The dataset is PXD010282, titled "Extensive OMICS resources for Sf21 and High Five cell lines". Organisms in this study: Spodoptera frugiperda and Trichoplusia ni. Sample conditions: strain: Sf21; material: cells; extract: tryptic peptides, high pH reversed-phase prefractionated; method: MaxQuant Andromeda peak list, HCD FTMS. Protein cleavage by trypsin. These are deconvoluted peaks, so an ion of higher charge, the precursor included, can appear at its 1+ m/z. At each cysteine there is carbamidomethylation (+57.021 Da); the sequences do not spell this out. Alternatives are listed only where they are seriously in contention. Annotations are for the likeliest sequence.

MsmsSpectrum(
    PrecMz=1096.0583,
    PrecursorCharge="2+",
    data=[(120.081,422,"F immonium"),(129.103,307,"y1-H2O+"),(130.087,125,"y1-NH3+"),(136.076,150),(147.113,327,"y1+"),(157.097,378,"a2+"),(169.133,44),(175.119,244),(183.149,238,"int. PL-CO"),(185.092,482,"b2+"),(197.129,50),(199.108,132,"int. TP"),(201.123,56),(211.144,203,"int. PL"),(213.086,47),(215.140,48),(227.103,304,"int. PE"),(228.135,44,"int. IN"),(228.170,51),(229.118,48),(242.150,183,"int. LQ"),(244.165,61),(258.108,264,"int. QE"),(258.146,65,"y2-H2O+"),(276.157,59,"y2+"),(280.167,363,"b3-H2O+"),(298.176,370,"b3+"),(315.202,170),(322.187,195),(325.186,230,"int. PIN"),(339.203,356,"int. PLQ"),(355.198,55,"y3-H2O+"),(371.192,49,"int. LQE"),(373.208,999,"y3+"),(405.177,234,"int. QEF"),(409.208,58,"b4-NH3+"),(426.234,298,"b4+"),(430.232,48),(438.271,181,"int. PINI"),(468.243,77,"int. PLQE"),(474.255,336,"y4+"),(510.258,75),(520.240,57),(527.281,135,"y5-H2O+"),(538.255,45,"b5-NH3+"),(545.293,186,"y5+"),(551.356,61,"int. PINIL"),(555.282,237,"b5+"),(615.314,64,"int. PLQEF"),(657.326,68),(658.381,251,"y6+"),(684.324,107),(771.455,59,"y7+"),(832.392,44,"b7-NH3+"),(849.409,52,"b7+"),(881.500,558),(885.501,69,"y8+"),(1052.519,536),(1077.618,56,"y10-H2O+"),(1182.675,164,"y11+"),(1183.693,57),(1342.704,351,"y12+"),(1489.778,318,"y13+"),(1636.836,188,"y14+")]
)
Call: SPLQEFFCSPINILATPEK
How sure: very high, 99%
Modifications: only the fixed ones; Chemical formula: C100H155N23O30S; Calculated mass: 2190.1031 Da; Backbone bonds with an ion: 15 of 18; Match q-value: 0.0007; Protein match: DNA replication ATP-dependent helicase/nuclease DNA2 (LOC118274979, A0A9R0DSS0); Organism: Spodoptera frugiperda; Residues the ladder does not order: S1-P2, S9-I11